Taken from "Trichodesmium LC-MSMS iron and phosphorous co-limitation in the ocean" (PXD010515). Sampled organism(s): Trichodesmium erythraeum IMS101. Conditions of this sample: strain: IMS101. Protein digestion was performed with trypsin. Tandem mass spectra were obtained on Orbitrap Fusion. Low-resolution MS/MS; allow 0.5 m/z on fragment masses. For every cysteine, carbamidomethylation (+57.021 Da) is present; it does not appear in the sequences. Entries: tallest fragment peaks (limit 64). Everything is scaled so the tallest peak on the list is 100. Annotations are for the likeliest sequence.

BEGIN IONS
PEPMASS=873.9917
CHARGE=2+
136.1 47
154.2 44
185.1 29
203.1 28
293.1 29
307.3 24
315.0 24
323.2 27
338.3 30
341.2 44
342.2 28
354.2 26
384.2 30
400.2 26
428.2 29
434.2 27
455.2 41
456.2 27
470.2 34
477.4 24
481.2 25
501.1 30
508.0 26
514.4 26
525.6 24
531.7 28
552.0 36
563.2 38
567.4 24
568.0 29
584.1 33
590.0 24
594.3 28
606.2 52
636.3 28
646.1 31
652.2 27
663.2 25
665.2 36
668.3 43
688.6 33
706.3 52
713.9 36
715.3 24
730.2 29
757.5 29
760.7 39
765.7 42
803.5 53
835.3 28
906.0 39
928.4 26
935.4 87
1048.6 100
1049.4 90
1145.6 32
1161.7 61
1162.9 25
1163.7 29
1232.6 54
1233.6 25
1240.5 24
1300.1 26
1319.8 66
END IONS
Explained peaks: 606.2 is y5; 935.4 is y8; 1048.6 is y9; 1161.7 is y10; 1232.6 is y11; 1319.8 is y12; 315.0 is b3; 428.2 is b4; 400.2 is a4; 1233.6 is y11 M+1
Match: ISNLSALITEVFNGIR
Confidence: very likely, 90%
Mods: none | Precursor mass error: +0.7 ppm | Share of listed intensity explained: 23% | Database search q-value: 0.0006 | Protein match: ABC transporter related (Tery_4790, Q10VI3) | Protein's organism: Trichodesmium erythraeum | Neutral mass: 1745.969 Da | Stretches of unproven order: I1-N3, T9-V11, F12-R16